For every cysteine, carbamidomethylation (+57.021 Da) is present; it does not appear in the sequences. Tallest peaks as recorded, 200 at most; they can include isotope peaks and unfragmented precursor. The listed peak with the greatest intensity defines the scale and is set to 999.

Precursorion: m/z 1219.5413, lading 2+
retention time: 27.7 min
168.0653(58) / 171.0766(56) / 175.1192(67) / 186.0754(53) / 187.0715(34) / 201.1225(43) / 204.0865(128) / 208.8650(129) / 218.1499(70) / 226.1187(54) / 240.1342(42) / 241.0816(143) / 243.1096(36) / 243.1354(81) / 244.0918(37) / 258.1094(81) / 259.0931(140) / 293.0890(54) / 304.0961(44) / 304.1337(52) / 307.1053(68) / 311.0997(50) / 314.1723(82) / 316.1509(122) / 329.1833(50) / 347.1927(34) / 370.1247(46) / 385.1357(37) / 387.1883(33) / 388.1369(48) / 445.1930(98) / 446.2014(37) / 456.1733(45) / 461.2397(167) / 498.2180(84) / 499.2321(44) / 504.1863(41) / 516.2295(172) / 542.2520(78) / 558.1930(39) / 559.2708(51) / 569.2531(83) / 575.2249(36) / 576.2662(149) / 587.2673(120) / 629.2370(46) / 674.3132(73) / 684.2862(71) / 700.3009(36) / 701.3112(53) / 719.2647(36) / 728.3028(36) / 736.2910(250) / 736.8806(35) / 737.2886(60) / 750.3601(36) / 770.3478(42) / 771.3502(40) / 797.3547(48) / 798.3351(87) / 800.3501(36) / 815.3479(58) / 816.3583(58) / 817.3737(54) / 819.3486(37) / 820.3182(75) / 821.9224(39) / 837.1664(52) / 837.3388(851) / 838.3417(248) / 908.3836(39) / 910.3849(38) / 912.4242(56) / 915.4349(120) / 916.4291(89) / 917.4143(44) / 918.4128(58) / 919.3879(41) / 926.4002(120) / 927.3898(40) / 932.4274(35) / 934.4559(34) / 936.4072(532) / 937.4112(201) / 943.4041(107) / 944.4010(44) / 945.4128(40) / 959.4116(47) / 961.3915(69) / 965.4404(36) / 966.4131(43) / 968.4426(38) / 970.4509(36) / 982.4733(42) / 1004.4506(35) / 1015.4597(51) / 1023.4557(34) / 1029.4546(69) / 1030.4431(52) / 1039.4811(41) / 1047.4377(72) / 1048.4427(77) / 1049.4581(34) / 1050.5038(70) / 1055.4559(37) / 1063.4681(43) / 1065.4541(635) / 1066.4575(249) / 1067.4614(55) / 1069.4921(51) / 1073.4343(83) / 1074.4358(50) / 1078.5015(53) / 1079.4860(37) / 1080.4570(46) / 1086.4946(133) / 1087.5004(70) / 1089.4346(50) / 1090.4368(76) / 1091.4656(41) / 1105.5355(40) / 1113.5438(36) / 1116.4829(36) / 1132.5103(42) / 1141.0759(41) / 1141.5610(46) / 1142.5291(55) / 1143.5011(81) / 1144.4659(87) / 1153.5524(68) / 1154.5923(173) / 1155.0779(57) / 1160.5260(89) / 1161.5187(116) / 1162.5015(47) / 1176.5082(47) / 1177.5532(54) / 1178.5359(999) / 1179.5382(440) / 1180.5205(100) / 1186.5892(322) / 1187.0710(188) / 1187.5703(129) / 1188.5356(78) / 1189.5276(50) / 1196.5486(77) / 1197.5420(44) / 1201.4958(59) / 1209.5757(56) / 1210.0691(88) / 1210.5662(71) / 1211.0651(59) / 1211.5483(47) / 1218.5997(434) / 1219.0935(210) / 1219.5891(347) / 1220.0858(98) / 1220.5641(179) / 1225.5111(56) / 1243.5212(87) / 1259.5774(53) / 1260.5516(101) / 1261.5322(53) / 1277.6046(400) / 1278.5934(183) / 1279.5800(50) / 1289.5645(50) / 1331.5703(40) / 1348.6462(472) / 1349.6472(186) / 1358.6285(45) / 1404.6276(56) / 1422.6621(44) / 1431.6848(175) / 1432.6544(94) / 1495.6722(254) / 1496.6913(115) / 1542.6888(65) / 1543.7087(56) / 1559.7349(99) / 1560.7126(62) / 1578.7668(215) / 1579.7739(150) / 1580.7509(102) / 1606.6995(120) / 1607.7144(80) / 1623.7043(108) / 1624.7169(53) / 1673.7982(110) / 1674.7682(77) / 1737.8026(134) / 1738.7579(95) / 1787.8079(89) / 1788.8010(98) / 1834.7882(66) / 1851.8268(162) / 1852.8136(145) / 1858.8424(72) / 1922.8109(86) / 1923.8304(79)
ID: SDLEAANNQM(ox)AVLEVTCDNEAK (firm, 99%)
Theoretical neutral mass: 2437.0737 Da
Mass error: -2.3 ppm
Cleavages seen: 18 of 21
Ions assigned:
201.1225	y2-NH3
218.1499	y2
243.1096	int(NQ)
243.1354	int(LE)
244.0918	int(NE)
314.1723	int(LEA)
316.1509	b3
329.1833	y3-H2O
347.1927	y3
445.1930	b4
461.2397	y4
498.2180	b5-H2O
504.1863	int(NNQM(ox))
516.2295	b5
559.2708	a6
569.2531	b6-H2O
576.2662	y5
587.2673	b6
684.2862	b7-NH3
701.3112	b7
719.2647	y6-NH3
736.2910	y6
737.2886	y6+i
797.3547	b8-H2O
798.3351	b8-NH3
815.3479	b8
816.3583	b8+i
820.3182	y7-NH3
837.3388	y7
838.3417	y7+i
917.4143	y16-H2O^2
918.4128	y8-H2O
919.3879	y8-NH3
926.4002	y16^2
936.4072	y8
937.4112	y8+i
943.4041	b9
944.4010	b9+i
945.4128	b9+2i
1047.4377	y9-H2O
1048.4427	y9-NH3
1065.4541	y9
1066.4575	y9+i
1067.4614	y9+2i
1073.4343	b10-NH3
1074.4358	b10-NH3+i
1090.4368	b10
1144.4659	b11-NH3
1160.5260	y10-H2O
1161.5187	y10-NH3
1178.5359	y10
1179.5382	y10+i
1196.5486	b12-CH4SO
1197.5420	b12-CH4SO+i
1243.5212	b12-NH3
1259.5774	y11-H2O
1260.5516	b12
1277.6046	y11
1348.6462	y12
1349.6472	y12+i
1431.6848	y13-CH4SO
1495.6722	y13
1559.7349	y14-CH4SO
1606.6995	y14-NH3
1607.7144	y14-NH3+i
1737.8026	y15
1834.7882	y16-NH3
1851.8268	y16

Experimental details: The sample analysed here came from Pocillopora acuta. Sample details: material: whole larvae (pool of 10); time: planula larva. Protein digestion was performed with trypsin. The mass spectrometer used was Q Exactive HF, with HCD as the fragmentation method.